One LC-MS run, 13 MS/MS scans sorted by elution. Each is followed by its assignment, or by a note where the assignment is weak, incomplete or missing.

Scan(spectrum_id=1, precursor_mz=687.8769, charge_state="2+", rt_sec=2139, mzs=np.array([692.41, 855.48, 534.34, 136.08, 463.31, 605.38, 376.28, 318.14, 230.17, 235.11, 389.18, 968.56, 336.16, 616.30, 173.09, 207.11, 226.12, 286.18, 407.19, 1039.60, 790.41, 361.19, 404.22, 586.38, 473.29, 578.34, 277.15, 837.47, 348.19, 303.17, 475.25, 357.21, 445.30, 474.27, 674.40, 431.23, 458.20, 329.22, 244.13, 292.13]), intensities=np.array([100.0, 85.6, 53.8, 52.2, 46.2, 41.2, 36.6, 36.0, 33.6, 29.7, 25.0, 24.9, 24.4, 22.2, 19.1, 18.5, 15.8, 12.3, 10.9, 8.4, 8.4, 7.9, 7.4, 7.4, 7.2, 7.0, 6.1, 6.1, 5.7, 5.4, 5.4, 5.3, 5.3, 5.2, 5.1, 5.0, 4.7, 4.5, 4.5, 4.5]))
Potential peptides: unidentified

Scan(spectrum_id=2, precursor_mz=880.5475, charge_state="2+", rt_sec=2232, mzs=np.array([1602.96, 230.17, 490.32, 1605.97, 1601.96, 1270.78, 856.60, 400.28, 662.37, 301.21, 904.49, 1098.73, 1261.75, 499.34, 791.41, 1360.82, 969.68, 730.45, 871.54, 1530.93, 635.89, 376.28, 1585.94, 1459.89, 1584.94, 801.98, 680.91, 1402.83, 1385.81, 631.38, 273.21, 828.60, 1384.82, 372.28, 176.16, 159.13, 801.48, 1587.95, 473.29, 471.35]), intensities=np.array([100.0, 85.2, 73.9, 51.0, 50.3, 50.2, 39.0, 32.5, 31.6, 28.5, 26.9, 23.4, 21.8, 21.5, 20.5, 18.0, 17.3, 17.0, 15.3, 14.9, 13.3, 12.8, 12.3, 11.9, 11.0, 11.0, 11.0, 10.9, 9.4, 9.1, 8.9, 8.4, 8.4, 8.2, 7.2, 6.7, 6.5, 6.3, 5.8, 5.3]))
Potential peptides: {"(+229.16)-AVVK(+229.16)LEGDNK(+229.16)": 0.99}
Protein match: Fatty acid-binding protein, liver (Fabp1, P12710); Order not shown by the fragments: G7-D8
Peak annotations: tag ion (230.17); a1+ (273.21); b1+ (301.21); a2+ (372.28); y1+ (376.28); b2+ (400.28); a3+ (471.35); y2-NH3+ (473.29); y2+ (490.32); b3+ (499.34); y7++ (631.38); b8++ (635.89); y4+ (662.37); y8++ (680.91); y9++ (730.45); y5+ (791.41); a4+ (828.60); b4+ (856.60); parent-H2O++ (871.54); y6+ (904.49); b5+ (969.68); b6+ (1098.73); y7+ (1261.75); b8+ (1270.78); y8+ (1360.82); b9+ (1384.82); y9+ (1459.89)

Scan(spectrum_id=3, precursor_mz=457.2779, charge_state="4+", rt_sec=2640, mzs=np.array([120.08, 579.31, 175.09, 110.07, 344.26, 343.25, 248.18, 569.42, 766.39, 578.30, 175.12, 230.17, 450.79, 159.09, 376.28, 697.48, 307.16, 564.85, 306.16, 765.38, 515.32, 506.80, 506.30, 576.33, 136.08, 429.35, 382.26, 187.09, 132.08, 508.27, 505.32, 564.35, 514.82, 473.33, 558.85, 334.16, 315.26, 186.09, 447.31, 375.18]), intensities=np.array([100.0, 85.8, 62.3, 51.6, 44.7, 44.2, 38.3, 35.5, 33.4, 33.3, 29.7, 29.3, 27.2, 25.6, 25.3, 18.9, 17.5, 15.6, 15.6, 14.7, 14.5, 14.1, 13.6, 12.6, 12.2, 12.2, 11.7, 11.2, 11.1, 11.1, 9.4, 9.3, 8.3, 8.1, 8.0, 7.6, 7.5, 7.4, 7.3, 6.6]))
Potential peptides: no peptide assigned

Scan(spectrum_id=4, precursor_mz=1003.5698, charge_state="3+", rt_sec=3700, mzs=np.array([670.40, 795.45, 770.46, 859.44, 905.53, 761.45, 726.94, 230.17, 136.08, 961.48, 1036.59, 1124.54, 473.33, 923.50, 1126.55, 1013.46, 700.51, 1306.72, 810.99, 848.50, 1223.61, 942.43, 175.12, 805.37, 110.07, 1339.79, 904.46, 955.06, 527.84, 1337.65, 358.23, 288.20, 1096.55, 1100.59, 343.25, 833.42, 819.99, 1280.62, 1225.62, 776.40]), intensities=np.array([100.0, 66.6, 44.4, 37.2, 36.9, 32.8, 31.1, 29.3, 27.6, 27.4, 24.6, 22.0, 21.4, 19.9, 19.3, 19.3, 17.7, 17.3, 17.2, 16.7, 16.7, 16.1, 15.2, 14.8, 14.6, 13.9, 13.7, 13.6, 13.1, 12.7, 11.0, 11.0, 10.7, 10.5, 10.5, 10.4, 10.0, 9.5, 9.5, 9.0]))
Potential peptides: {"(+229.16)-LK(+229.16)PEQLGDISVGNVLQPGAGAIM(+15.99)AR": 0.98}
Protein match: 3-ketoacyl-CoA thiolase B, peroxisomal (Acaa1b, Q8VCH0); Order not shown by the fragments: P3-Q5, L6-D8, L15-Q16, P17-A24
Peak annotations: y1+ (175.12); tag ion (230.17); b1+ (343.25); b5++ (527.84); b8++ (670.40); b2+ (700.51); b9++ (726.94); b10-H2O++ (761.45); b10++ (770.46); y9-CH4SO+ (795.45); b11-H2O++ (810.99); b11++ (819.99); b12++ (848.50); y9+ (859.44); b13++ (905.53); y10-CH4SO+ (923.50); b14++ (955.06); y11-CH4SO+ (1036.59); y11+ (1100.59); y14-CH4SO+ (1306.72); b8+ (1339.79)

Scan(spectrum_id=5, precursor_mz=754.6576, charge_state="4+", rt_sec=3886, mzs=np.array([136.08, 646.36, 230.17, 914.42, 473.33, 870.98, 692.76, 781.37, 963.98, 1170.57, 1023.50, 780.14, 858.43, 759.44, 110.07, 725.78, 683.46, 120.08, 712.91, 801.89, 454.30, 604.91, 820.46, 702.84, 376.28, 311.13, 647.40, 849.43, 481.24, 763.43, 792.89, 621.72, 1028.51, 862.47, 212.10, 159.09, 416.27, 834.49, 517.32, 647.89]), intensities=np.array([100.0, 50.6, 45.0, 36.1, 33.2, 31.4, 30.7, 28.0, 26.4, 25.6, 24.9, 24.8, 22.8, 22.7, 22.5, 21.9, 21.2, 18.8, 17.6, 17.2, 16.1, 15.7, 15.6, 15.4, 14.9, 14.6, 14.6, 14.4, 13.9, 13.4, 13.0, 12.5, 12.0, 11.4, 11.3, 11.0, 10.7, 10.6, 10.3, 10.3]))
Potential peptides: {"(+229.16)-SVTELNGDTITNTM(+15.99)TLGDIVYK(+229.16)R": 0.90}
Protein match: Fatty acid-binding protein, liver (Fabp1, P12710); Order not shown by the fragments: S1-V2, N6-D18, I19-R23
Peak annotations: imm(Y) (136.08); tag ion (230.17); b2+ (416.27); y5++ (454.30); b3+ (517.32); b4+ (646.36); b5+ (759.44); b8-NH3+ (1028.51)
Probable co-eluting peptide: (+229.16)-SYWDLEFPHPTLPNVYYVGGVHC(+57.02)K(+229.16)PAK(+229.16)PLPK(+229.16), 6+, precursor 755.25. Ions: y1+ (376.28); y2+ (473.33); y4+ (683.46); b4+ (781.37); b6+ (1023.50); b7+ (1170.57)

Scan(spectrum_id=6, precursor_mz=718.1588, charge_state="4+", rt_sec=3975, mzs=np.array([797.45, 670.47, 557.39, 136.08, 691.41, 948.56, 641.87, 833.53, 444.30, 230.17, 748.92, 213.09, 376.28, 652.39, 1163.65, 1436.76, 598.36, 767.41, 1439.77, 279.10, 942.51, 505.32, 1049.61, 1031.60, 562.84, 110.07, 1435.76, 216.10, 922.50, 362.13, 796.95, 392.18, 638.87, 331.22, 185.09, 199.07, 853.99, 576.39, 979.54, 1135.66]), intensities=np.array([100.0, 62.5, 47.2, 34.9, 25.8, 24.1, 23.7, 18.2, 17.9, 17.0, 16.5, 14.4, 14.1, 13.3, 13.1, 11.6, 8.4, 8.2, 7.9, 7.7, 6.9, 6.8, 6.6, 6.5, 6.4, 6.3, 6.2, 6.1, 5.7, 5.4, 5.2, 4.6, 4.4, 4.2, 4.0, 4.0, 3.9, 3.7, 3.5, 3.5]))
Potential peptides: {"(+229.16)-TIILYDTNLPDVSAK(+229.16)DFEK(+229.16)": 0.99}
Protein match: Ketohexokinase (Khk, P97328); Order not shown by the fragments: none
Peak annotations: imm(Y) (136.08); int PD-CO (185.09); int PD (213.09); int TN (216.10); tag ion (230.17); int YD (279.10); b1+ (331.22); y1+ (376.28); int LYD (392.18); b2+ (444.30); y2+ (505.32); b3+ (557.39); y5++ (562.84); y6++ (598.36); y7++ (641.87); y3+ (652.39); b4+ (670.47); y8++ (691.41); y9++ (748.92); y4+ (767.41); y10++ (797.45); b5+ (833.53); y11++ (853.99); b6+ (948.56); b7-H2O+ (1031.60); b7+ (1049.61); a8+ (1135.66); b8+ (1163.65)

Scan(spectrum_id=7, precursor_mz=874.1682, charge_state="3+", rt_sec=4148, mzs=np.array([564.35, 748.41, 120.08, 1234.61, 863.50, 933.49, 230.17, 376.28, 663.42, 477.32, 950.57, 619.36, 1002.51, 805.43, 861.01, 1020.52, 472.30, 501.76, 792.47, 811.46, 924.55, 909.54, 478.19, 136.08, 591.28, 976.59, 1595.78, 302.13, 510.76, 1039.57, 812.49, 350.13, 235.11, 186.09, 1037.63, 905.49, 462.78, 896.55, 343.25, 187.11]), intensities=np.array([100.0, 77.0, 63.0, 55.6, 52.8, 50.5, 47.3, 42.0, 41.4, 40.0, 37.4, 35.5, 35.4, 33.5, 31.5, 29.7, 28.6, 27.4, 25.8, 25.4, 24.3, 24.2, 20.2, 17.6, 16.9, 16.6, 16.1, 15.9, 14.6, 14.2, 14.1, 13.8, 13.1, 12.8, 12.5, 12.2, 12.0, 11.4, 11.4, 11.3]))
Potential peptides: {"(+42.01)-GSYQLLVPPPEALSK(+229.16)PLSVPTR": 0.90}
Protein match: Alanine--glyoxylate aminotransferase (Agxt, O35423); Order not shown by the fragments: G1-Y3, L6-V7, P10-R22
Peak annotations: imm(Y) (136.08); tag ion (230.17); b3+ (350.13); b4+ (478.19); b5+ (591.28); y13++ (812.49); y14++ (861.01); y15++ (909.54); y16-NH3++ (950.57)
Probable co-eluting peptide: (+229.16)-IEFEGQSVDFVDPNK(+229.16)QNLIAEVSTK(+229.16), 4+, precursor 874.48. Ions: y1+ (376.28); b2+ (472.30); y2+ (477.32); y3+ (564.35); b3+ (619.36); y4+ (663.42); b4+ (748.41); y5+ (792.47); b5+ (805.43); y6+ (863.50); b6+ (933.49); y7+ (976.59); b7+ (1020.52); b9+ (1234.61); b12+ (1595.78)

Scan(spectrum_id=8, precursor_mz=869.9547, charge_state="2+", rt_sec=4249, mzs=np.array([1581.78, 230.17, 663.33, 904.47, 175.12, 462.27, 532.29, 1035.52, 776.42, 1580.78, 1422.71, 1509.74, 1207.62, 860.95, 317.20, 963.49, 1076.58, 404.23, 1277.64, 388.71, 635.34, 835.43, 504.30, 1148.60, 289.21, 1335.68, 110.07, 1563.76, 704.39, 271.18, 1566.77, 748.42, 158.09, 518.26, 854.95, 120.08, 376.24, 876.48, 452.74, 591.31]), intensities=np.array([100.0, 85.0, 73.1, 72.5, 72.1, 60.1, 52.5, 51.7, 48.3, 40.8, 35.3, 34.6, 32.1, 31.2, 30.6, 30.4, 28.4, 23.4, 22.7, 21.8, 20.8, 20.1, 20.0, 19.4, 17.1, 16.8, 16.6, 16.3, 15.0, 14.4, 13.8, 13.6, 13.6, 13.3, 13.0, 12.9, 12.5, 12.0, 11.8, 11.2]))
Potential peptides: {"(+229.16)-SSQMLQMLESSLR": 0.99}
Protein match: Glycine N-acyltransferase-like protein (Gm4952, Q5FW57); Order not shown by the fragments: S10-L12
Peak annotations: y1-NH3+ (158.09); y1+ (175.12); tag ion (230.17); y2-NH3+ (271.18); a1+ (289.21); b1+ (317.20); a2+ (376.24); b2+ (404.23); y4+ (462.27); a3+ (504.30); b3+ (532.29); y5+ (591.31); a4+ (635.34); b4+ (663.33); y6+ (704.39); a5+ (748.42); b5+ (776.42); y7+ (835.43); parent-H2O++ (860.95); a6+ (876.48); b6+ (904.47); y8+ (963.49); b7+ (1035.52); y9+ (1076.58); b8+ (1148.60); y10+ (1207.62); b9+ (1277.64); y11+ (1335.68); y12+ (1422.71)

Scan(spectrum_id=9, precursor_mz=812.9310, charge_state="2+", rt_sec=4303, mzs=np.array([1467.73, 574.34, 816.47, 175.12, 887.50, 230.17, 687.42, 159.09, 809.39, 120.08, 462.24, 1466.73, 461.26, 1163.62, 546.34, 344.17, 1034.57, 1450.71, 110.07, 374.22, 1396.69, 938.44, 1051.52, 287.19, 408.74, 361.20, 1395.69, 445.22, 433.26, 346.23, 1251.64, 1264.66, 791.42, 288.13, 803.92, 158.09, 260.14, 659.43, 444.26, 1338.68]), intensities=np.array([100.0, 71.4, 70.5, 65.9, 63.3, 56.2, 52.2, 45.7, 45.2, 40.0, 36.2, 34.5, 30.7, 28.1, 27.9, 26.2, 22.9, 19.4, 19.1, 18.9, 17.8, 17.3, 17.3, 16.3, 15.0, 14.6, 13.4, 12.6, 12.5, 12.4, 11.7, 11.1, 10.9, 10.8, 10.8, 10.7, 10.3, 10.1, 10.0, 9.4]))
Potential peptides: {"(+229.16)-GSSLIEAFETWR": 0.99}
Protein match: Dihydropyrimidinase (Dpys, Q9EQF5); Order not shown by the fragments: none
Peak annotations: imm(F) (120.08); y1-NH3+ (158.09); imm(W) (159.09); y1+ (175.12); tag ion (230.17); int TW-CO (260.14); b1+ (287.19); int TW (288.13); y2-NH3+ (344.17); a2+ (346.23); y2+ (361.20); b2+ (374.22); a3+ (433.26); y3-NH3+ (445.22); b3+ (461.26); y3+ (462.24); a4+ (546.34); b4+ (574.34); a5+ (659.43); b5+ (687.42); parent-H2O++ (803.92); y6+ (809.39); b6+ (816.47); b7+ (887.50); y7+ (938.44); b8+ (1034.57); y8+ (1051.52); b9+ (1163.62); y10+ (1251.64); b10+ (1264.66); y11+ (1338.68)

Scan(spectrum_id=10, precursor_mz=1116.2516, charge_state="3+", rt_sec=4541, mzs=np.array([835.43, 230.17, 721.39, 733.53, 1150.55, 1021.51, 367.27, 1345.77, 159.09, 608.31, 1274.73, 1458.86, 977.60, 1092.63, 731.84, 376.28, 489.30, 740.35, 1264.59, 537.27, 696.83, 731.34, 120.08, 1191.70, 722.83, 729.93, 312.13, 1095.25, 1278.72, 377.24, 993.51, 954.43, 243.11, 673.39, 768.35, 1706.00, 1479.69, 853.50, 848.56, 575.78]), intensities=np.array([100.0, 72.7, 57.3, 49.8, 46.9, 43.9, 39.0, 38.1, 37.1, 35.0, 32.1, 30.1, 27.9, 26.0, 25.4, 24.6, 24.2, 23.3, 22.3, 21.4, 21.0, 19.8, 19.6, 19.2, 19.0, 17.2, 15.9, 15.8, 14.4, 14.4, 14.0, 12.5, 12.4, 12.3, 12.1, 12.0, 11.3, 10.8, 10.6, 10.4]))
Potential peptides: {"(+229.16)-FC(+57.02)ALNWENQSVFVLAM(+15.99)VDEDK(+229.16)K(+229.16)": 0.99}
Protein match: Regucalcin (Rgn, Q64374); Order not shown by the fragments: Q9-S10, V11-M16
Peak annotations: imm(F) (120.08); imm(W) (159.09); tag ion (230.17); int NQ (243.11); y2++ (367.27); y1+ (376.28); b1+ (377.24); y4++ (489.30); b2+ (537.27); b3+ (608.31); b4+ (721.39); y2+ (733.53); b5+ (835.43); y3+ (848.56); y4+ (977.60); a6+ (993.51); b6+ (1021.51); y5+ (1092.63); b7+ (1150.55); y6+ (1191.70); b8+ (1264.59); y7-CH4SO+ (1274.73); y8-CH4SO+ (1345.77); y9-CH4SO+ (1458.86); b10+ (1479.69)

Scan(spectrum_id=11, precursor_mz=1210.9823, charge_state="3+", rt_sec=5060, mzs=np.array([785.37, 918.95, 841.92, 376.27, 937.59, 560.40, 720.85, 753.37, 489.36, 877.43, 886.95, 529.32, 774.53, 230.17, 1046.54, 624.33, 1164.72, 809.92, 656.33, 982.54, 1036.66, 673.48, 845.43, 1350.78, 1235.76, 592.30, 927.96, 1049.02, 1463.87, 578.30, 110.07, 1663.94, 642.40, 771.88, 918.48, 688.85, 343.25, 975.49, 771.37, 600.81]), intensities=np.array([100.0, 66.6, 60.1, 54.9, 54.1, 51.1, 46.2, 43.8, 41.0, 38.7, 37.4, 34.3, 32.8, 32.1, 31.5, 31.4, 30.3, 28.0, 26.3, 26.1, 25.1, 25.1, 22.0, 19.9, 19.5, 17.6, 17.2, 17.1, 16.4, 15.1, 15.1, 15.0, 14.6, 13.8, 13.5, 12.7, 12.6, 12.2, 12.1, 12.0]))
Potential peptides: {"(+229.16)-LADLM(+15.99)EQHQEELATIEALDAGAVYTLALK(+229.16)": 0.99}
Protein match: Cytosolic 10-formyltetrahydrofolate dehydrogenase (Aldh1l1, Q8R0Y6); Order not shown by the fragments: A2-D3, M5-E6, G21-A22
Peak annotations: imm(H) (110.07); tag ion (230.17); b1+ (343.25); y1+ (376.27); y2+ (489.36); b3+ (529.32); y3+ (560.40); b8++ (592.30); b4+ (642.40); b9++ (656.33); y4+ (673.48); b10++ (720.85); y5+ (774.53); b11++ (785.37); b12++ (841.92); b13++ (877.43); b6+ (918.48); b14-H2O++ (918.95); b14++ (927.96); y6+ (937.59); b15-H2O++ (975.49); b7-CH4SO+ (982.54); y7+ (1036.66); b7+ (1046.54); b16++ (1049.02); y9+ (1164.72); y10+ (1235.76); y11+ (1350.78); y12+ (1463.87); y14+ (1663.94)

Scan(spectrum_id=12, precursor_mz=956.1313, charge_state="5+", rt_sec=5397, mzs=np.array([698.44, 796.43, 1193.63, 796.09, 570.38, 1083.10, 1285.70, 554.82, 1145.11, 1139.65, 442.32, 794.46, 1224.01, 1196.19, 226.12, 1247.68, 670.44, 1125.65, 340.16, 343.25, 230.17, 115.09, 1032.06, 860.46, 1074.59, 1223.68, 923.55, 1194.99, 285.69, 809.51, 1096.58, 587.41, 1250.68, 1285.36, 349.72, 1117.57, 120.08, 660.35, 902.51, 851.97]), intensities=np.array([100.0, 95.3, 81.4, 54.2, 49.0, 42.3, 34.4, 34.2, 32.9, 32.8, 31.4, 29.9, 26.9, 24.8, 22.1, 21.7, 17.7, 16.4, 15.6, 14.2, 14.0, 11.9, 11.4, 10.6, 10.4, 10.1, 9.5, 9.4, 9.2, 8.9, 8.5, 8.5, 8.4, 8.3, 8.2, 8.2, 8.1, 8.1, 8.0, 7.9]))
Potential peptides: {"(+229.16)-LVQQPQNASTFINRPALGILPPENFVDK(+229.16)LQESLMSVAPR": 0.90}
Protein match: 4-aminobutyrate aminotransferase, mitochondrial (Abat, P61922); Order not shown by the fragments: P5-Q6, N7-A8, S9-G18, N24-V26, K28-L29, Q30-E31, S32-L33, M34-R39
Peak annotations: imm(F) (120.08); int QP (226.12); tag ion (230.17); int PQN (340.16); b1+ (343.25); b2+ (442.32); b3+ (570.38); y6+ (660.35); a4+ (670.44); b4+ (698.44); y12++ (794.46); y19+++ (796.09); y19+++ M+1 (796.43); y13++ (851.97); y8+ (860.46); b6+ (923.55); y16++ (1032.06); b18-NH3++ (1074.59); b18++ (1083.10); y17++ (1096.58); y10+ (1117.57); b19++ (1139.65); y18++ (1145.11); y19++ (1193.63); b20++ (1196.19); y31+++ (1223.68); y31+++ M+1 (1224.01); y33+++ (1285.36); y33+++ M+1 (1285.70)

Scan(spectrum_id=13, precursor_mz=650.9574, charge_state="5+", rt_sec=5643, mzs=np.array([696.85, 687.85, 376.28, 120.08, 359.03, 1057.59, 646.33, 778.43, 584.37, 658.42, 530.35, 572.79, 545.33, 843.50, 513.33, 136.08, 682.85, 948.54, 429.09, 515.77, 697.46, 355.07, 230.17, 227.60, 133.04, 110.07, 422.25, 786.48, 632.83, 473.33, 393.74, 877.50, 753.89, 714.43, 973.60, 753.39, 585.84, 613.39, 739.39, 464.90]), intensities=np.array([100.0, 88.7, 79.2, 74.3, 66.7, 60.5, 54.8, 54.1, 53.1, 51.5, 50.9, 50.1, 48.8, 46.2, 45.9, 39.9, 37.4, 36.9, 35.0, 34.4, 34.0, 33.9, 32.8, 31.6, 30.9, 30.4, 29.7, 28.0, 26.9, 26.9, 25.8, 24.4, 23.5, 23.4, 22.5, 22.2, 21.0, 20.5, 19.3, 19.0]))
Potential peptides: {"(+229.16)-RVPAMMDGGFTLC(+57.02)ESVAILLYLAHK(+229.16)": 0.90}
Protein match: Glutathione S-transferase theta-1 (Gstt1, Q64471); Order not shown by the fragments: R1-D7, C13-L19, L20-Y21
Peak annotations: imm(H) (110.07); imm(F) (120.08); imm(C(cam)) (133.04); imm(Y) (136.08); tag ion (230.17); y1+ (376.28); y5-NH3++ (422.25); y2+ (513.33); b7++ (515.77); b9++ (572.79); y3+ (584.37); b10++ (646.33); b11-H2O++ (687.85); b11++ (696.85); y4+ (697.46); b12++ (753.39); b12++ M+1 (753.89); y5-NH3+ (843.50); y6+ (973.60)

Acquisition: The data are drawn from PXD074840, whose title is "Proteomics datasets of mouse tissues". The specimen is from Mus musculus. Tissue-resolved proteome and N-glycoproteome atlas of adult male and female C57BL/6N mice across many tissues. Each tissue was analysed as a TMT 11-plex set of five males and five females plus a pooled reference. Experimental condition: strain: C57BL/6N; sex: male and female mixed in TMT set. The digesting enzyme was trypsin. Data were collected with HCD fragmentation on Orbitrap Exploris 240.